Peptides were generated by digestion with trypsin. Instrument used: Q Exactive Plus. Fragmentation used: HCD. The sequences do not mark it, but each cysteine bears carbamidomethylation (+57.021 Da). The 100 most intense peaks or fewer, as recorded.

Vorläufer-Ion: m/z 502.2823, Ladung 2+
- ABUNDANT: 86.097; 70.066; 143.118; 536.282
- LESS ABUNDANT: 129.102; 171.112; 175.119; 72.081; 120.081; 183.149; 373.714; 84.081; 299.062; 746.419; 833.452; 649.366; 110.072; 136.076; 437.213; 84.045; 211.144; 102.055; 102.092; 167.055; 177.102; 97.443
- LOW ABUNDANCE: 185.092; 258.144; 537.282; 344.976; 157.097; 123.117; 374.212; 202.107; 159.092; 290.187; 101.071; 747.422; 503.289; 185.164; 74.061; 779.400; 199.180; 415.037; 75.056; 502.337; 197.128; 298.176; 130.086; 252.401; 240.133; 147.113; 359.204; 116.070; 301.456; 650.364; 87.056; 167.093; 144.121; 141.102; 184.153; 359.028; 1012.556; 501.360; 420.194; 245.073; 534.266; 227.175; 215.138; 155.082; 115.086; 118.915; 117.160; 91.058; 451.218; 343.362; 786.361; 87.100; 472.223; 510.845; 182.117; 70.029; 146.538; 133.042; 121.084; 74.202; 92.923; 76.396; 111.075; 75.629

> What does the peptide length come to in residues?
Its length is 9 residues.

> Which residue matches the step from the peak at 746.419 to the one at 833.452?
Delta = 87.033; match: serine (S) (residue mass 87.032).

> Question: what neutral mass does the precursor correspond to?
1002.550 Da = 2 × (m/z − 1.00728).

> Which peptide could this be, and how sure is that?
{"GISPIVFDR": "99%"}

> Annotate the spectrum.
175.12 → y1
437.21 → y3
536.28 → y4
649.37 → y5
746.42 → y6
373.71 → y6^2+
833.45 → y7
171.11 → b2
258.14 → b3
240.13 → b3-H2O
143.12 → a2
157.10 → internal SP-CO
183.15 → internal PI-CO
185.09 → internal SP
211.14 → internal PI
298.18 → internal ISP
70.07 → immonium P
72.08 → immonium V
86.10 → immonium L/I
120.08 → immonium F
87.10 → immonium L/I isotope
121.08 → immonium F isotope
144.12 → a2 isotope
184.15 → internal PI-CO isotope
537.28 → y4 isotope
650.36 → y5 isotope
747.42 → y6 isotope

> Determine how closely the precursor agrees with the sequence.
The error is +0.2 ppm relative to the theoretical m/z of 502.2822.

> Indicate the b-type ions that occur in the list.
b2 and b3.

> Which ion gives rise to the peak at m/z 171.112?
The ion b2 accounts for m/z 171.112: the first 2 residues (GI), charge 1+.

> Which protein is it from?
YTH domain-containing protein 1 (Ythdc1, E9Q5K9), residues 307 to 315.